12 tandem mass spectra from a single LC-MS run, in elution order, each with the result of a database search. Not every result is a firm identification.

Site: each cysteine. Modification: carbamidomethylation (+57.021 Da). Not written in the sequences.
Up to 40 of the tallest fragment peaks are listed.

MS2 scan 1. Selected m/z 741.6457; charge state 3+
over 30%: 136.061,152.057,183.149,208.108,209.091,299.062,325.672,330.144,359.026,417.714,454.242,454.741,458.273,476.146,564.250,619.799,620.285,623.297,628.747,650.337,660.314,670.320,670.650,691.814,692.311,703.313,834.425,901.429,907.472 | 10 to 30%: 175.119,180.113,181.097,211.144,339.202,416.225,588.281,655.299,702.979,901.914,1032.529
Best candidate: QPPYS[Phospho]PHHS[Phospho]PTPSPHGSPR [strong]
Order not fixed by the main ion series: Q1-S9, P10-T11, P12-S13, P14-H15, G16-P18
Annotated peaks:
y1 175.119
b2-H2O 208.108
b2-NH3 209.091
y6 2+ 325.672
y4 416.225
y8 2+ 417.714
y12-H3PO4 2+ 619.799
y6 650.337
y8 834.425
y10 1032.529

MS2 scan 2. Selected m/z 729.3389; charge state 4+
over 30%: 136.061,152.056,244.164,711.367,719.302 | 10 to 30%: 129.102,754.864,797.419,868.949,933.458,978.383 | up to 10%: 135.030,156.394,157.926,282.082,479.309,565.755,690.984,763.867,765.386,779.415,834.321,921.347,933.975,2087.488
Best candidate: VTQQEKT[Phospho]PPPRPSPLEAGSDGCEEPK [weak]; or VTQQEKTPPPRPS[Phospho]PLEAGSDGCEEPK [very weak]; or VT[Phospho]QQEKTPPPRPSPLEAGSDGCEEPK [very weak]
Annotated peaks, taking the likeliest candidate:
y1-H2O 129.102
y2 244.164
y6 719.302
b13-H2O 2+ 754.864
b13 2+ 763.867
b7-H3PO4 797.419
y7 834.321
b15 2+ 868.949
y8 921.347
b16 2+ 933.458
y9 978.383

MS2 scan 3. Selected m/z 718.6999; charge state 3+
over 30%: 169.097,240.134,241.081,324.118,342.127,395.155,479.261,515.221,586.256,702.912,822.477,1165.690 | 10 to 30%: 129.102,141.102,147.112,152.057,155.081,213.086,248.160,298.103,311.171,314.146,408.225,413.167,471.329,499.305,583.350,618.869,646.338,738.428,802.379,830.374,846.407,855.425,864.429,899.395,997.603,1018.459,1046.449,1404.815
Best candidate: [Acetyl]-S[Phospho]ETAPAAPAAPAPAEKTPVKK [moderate]; or [Acetyl]-SET[Phospho]APAAPAAPAPAEKTPVKK [very weak]
Annotated peaks, taking the likeliest candidate:
y1-H2O 129.102
y1 147.112
internal APA 240.134
b2-H3PO4 241.081
internal APAA 311.171
b3-H3PO4 342.127
internal PAAPA 408.225
b4-H3PO4 413.167
y4 471.329
internal PAAPAA 479.261
y9 2+ 499.305
y11 2+ 583.350
y12 2+ 618.869
y14 2+ 702.912
y15 2+ 738.428
y17 2+ 822.477
y9 997.603
y11 1165.690
y14 1404.815

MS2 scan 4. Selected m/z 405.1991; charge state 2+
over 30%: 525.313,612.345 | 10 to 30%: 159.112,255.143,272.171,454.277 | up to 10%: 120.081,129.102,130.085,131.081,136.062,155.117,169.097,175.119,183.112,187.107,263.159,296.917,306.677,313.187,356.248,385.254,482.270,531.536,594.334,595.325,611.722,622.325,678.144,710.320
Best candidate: VSAS[Phospho]LPR [very strong]
Order not fixed by the main ion series: A3-S4
Annotated peaks:
a2 159.112
b2-H2O 169.097
y1 175.119
b2 187.107
y2-NH3 255.143
y5-H3PO4 2+ 263.159
y2 272.171
y6-H3PO4 2+ 306.677
y3 385.254
y4-H3PO4 454.277
y5-H3PO4 525.313
y6-H3PO4 612.345
y6 710.320

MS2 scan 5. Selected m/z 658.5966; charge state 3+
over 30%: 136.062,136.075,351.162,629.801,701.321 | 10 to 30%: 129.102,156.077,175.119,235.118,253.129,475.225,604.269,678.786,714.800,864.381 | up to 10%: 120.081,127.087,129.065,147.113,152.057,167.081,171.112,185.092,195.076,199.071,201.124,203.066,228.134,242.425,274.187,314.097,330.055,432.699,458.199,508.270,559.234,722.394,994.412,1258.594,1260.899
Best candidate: DSENLAS[Phospho]PSEYPENGER [moderate]; or DSENLASPS[Phospho]EYPENGER [very weak]
Annotated peaks, taking the likeliest candidate:
imm(Y) 136.075
internal PS-H2O 167.081
y1 175.119
internal PS 185.092
b2 203.066
internal NL 228.134
b3-H2O 314.097
y6 2+ 351.162
y7 2+ 432.699
y4-NH3 458.199
y4 475.225
b5 559.234
y5 604.269
y6 701.321
y7 864.381

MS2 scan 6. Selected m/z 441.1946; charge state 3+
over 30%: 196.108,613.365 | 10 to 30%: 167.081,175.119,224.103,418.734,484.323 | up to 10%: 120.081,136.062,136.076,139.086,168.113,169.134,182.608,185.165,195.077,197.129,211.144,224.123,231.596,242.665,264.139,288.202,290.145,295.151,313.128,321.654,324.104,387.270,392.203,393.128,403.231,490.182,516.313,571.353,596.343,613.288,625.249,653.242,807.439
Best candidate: S[Phospho]RS[Phospho]PYSPVLR [strong]
Order not fixed by the main ion series: S1-R2, S3-Y5
Annotated peaks:
imm(Y) 136.076
y1 175.119
y4 2+ 242.665
y2 288.202
b2 324.104
y3 387.270
b3-H3PO4 393.128
y4 484.323
b4-H3PO4 490.182
y5 571.353
b5-H3PO4 653.242

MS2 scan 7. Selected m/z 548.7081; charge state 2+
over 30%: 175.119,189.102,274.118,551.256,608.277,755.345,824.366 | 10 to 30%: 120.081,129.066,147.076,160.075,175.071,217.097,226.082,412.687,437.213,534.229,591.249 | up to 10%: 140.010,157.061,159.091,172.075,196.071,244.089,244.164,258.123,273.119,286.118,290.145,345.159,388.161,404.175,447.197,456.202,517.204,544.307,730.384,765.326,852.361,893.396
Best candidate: SSS[Phospho]FGNFDR [very strong]
Order not fixed by the main ion series: none
Annotated peaks:
imm(F) 120.081
a2 147.076
b2-H2O 157.061
b2 175.071
y1 175.119
b3-H3PO4 244.089
y2-NH3 273.119
y2 290.145
y7-H3PO4 2+ 412.687
y3 437.213
y8-H3PO4 2+ 456.202
y4-NH3 534.229
y4 551.256
y5-NH3 591.249
y5 608.277
y6 755.345
y7-H3PO4 824.366

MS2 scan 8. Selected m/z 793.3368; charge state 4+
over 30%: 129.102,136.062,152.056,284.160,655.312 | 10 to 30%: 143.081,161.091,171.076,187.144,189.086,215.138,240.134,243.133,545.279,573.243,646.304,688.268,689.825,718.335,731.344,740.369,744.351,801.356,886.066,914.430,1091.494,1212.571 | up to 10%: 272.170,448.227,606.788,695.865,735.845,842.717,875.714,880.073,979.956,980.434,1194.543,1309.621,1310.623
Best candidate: STLESEKPGS[Phospho]PEAAETS[Phospho]PPSNIIDHCEK [moderate]; or STLES[Phospho]EKPGSPEAAETS[Phospho]PPSNIIDHCEK [very weak]
Annotated peaks, taking the likeliest candidate:
y1-H2O 129.102
internal AA 143.081
a2 161.091
b2-H2O 171.076
internal TL-CO 187.144
b2 189.086
internal TL 215.138
internal LE 243.133
b3-H2O 284.160
y4 573.243
y10 2+ 606.788
y11-H2O 2+ 646.304
y11 2+ 655.312
y5 688.268
y12-H3PO4 2+ 689.825
y6 801.356
y7 914.430
y10-H2O 1194.543
y10 1212.571
y11 1309.621
y11 isotope 1310.623

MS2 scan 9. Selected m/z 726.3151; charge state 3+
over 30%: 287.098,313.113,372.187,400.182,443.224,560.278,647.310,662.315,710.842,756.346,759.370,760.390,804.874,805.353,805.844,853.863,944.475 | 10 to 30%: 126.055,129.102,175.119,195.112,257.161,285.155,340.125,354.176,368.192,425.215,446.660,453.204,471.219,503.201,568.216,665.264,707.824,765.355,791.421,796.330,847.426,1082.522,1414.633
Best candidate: DGGGLAPPPGSCS[Phospho]PSLSPSSNR [strong]; or DGGGLAPPPGS[Phospho]CSPSLSPSSNR [very weak]
Order not fixed by the main ion series: D1-G4, P7-S13, P18-N21
Annotated peaks, taking the likeliest candidate:
y1 175.119
internal PP 195.112
internal GGGL 285.155
b4 287.098
y7-NH3 2+ 372.187
b5 400.182
a6 443.224
b6-H2O 453.204
b6 471.219
y5 560.278
y6 647.310
y14-H3PO4 2+ 707.824
y15-H3PO4 2+ 756.346
y7 760.390
y15-H2O 2+ 796.330
y16-H3PO4 2+ 804.874
y8 847.426
y16 2+ 853.863
y9 944.475
y14-H3PO4 1414.633

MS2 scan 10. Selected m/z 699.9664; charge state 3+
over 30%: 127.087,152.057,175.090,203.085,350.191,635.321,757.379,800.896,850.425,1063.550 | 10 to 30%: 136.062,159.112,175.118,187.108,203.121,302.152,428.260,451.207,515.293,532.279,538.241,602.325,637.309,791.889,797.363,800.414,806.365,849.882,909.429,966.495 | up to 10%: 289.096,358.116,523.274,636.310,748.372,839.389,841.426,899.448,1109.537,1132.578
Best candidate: AMVSPFHS[Phospho]PPS[Phospho]TPSSPGVR [moderate]; or AMVSPFHS[Phospho]PPST[Phospho]PSSPGVR [very weak]
Annotated peaks, taking the likeliest candidate:
internal VS-CO 159.112
a2 175.090
y1 175.118
internal VS 187.108
b2 203.085
b3 302.152
y7 2+ 350.191
y4 428.260
y5 515.293
y11-H3PO4 2+ 532.279
y6 602.325
y8 800.414
y15-H3PO4 2+ 806.365
b8-H3PO4 839.389
y16-H3PO4 2+ 849.882
y10-H3PO4 966.495
y11-H3PO4 1063.550

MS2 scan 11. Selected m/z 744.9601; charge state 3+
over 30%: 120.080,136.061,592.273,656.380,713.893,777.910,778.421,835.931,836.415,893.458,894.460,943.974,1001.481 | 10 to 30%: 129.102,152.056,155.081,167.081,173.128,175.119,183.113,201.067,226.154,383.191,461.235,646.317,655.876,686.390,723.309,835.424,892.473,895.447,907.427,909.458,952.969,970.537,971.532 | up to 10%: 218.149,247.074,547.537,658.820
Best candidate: KSSLDS[Phospho]NSS[Phospho]EMAIMMGADAK [very weak]; or KSSLDSNS[Phospho]S[Phospho]EMAIMMGADAK [very weak]; or KS[Phospho]SLDSNSS[Phospho]EMAIMMGADAK [very weak]; or KS[Phospho]SLDS[Phospho]NSSEMAIMMGADAK [very weak]
Annotated peaks, taking the likeliest candidate:
y1-H2O 129.102
y2 218.149
y5 461.235
y6 592.273
y7 723.309
y8 836.415
y9 907.427

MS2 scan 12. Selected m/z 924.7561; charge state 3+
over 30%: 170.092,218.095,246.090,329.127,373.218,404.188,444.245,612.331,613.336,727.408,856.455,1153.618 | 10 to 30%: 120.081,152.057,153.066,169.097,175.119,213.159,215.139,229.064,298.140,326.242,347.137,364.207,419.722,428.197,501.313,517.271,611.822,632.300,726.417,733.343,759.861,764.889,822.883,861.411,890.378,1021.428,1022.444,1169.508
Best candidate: NMTVEQLLTGS[Phospho]PTS[Phospho]PTVEPEKPTR [strong]
Order not fixed by the main ion series: N1-M2, V4-S11, P12-S14, P15-V17, P19-E20, P22-T23
Annotated peaks:
y1 175.119
internal LT 215.139
a2 218.095
b2-NH3 229.064
b2 246.090
b3-H2O 329.127
b3 347.137
y6 2+ 364.207
y3 373.218
y7-H2O 2+ 419.722
b4-H2O 428.197
y4 501.313
y11-H3PO4 2+ 611.822
y6 727.408
y13 2+ 759.861
y15-H3PO4 2+ 822.883
y7 856.455
y10 1153.618

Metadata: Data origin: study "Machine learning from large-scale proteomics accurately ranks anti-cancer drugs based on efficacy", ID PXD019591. Organism of origin: Homo sapiens. Recorded for this sample: material: cancer cell line. Enzymatic digestion was performed using trypsin. Note that the data were acquired on Q Exactive Plus with HCD fragmentation.